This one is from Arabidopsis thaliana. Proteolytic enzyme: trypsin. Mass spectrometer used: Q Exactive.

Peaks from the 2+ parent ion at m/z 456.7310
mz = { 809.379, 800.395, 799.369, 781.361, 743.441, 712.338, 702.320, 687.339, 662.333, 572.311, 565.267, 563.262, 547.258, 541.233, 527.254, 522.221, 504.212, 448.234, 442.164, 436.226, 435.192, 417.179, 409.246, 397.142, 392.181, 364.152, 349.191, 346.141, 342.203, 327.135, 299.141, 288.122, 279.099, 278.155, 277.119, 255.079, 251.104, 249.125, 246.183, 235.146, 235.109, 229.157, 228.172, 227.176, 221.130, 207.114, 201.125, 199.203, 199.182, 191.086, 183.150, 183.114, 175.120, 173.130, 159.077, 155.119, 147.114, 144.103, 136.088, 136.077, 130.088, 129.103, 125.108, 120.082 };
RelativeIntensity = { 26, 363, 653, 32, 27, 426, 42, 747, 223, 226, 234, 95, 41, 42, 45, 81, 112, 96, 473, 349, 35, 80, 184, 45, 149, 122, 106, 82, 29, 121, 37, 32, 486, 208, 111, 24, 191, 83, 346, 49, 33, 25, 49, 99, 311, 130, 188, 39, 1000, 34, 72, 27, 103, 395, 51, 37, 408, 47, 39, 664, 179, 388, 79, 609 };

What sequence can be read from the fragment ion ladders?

The precursor m/z of 456.7310 at charge 2+ translates to a neutral mass of 911.447 Da.

y series, read from the C-terminus, beginning at water plus a proton (19.018):
y1 147.114: +128.096 = K
y2 278.155: +131.041 = M
y3 349.191: +71.036 = A
y4 436.226: +87.035 = S
y5 565.267: +129.041 = E
y6 712.338: +147.071 = F
y7 799.369: +87.031 = S
From: last y ion; to: whole peptide (MH+); difference: 113.09 = L/I

The peptide that matches is LSFESAMK, with a calculated mass of 911.442 Da. Caveat: nothing in these steps tells L from I.

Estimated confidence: 99%
Fragment ions: 120.082: F immonium | 129.103: y1-18 | 130.088: y1-17 | 147.114: y1 | 173.130: a2 | 183.114: b2-18 | 201.125: b2 | 278.155: y2 | 288.122: int. ESA | 346.141: int. SFE-18 | 349.191: y3 | 364.152: int. SFE | 435.192: int. FESA | 436.226: y4 | 547.258: y5-18 | 565.267: y5 | 712.338: y6 | 781.361: y7-18 | 799.369: y7